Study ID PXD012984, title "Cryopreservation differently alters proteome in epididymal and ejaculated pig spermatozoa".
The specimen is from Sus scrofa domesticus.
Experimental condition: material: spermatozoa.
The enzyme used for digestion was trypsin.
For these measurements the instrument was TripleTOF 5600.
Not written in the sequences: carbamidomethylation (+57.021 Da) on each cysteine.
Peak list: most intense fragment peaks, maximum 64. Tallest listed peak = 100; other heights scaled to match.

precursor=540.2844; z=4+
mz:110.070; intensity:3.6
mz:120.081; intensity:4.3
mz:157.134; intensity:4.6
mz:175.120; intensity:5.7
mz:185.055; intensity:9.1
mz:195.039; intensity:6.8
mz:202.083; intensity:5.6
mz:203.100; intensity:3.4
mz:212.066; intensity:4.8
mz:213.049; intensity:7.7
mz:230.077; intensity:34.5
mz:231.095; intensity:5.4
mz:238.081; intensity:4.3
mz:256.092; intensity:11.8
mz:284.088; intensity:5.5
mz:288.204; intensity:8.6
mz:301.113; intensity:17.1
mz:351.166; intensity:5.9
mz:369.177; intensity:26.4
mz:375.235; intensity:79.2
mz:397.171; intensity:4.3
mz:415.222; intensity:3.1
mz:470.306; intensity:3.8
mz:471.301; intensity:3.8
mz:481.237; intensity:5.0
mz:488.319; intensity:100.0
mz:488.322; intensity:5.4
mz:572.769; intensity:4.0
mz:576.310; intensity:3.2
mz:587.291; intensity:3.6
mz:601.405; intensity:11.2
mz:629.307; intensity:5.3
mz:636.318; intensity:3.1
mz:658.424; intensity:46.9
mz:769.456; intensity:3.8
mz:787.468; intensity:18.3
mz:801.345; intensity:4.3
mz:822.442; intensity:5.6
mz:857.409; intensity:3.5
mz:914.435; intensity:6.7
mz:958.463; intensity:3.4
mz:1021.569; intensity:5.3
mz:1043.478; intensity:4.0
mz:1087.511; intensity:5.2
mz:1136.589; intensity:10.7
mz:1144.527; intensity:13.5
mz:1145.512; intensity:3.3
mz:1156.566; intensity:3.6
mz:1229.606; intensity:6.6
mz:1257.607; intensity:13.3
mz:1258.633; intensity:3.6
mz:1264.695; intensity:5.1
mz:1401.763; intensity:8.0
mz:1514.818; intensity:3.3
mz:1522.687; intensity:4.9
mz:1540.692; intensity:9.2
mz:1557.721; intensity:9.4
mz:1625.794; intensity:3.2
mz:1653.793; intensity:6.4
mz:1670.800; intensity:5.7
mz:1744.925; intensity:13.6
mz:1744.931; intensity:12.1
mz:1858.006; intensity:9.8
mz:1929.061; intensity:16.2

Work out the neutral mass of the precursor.
2157.108 Da, calculated as (m/z − 1.00728) × 4.

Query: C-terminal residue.
Arginine (R)

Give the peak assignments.
imm(H) (110.07) | imm(F) (120.08) | y1 (175.12) | a2 (202.08) | b2-H2O (212.07) | b2-NH3 (213.05) | b2 (230.08) | b3-NH3 (284.09) | y2 (288.20) | b3 (301.11) | y3 (375.24) | b4-NH3 (397.17) | internal ALTE (415.22) | y4-H2O (470.31) | y4 (488.32) | y5 (601.41) | y6 (658.42) | y7-H2O (769.46) | y7 (787.47) | y14²⁺ (822.44) | y9 (1021.57) | y10 (1136.59) | y11 (1264.70) | y12 (1401.76) | y13 (1514.82) | b14-NH3 (1540.69) | b14 (1557.72) | b15-NH3 (1653.79) | b15 (1670.80) | y15 (1744.93) | y16 (1858.01) | y17 (1929.06)

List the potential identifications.
DNALTELHKDSFEGLLSLR
Match confidence: near certain

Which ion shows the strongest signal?
The annotation at m/z 488.319 is y4, which stands for the last 4 residues (LSLR), charge 1+.

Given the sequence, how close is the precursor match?
The calculated value is m/z 540.2839, and the resulting error is +0.9 ppm.